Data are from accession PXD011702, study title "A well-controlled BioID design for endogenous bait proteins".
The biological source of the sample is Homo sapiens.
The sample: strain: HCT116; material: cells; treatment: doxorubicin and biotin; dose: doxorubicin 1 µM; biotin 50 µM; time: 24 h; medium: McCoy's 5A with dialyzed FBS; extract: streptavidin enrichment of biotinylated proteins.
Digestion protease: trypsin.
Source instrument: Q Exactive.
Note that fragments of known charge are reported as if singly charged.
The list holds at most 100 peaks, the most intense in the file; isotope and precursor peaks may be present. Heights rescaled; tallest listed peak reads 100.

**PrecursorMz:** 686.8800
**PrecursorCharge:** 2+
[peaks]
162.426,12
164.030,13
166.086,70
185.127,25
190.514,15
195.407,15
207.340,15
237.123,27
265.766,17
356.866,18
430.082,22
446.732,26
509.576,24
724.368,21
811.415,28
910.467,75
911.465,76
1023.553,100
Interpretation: TPMPPISSVLLAF
How sure: 99%
Modifications: none
Calculated monoisotopic mass: 1371.7472 Da
Error: -1.3 ppm
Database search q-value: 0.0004
Protein: Centromere/kinetochore protein zw10 homolog (ZW10, O43264)
Protein positions: 219-231
Protein's organism: Homo sapiens
Marked peaks:
b10	1023.553
b9 13C	911.465
b9	910.467
y1	166.086
y2	237.123
internal-LA	185.127
b7	724.368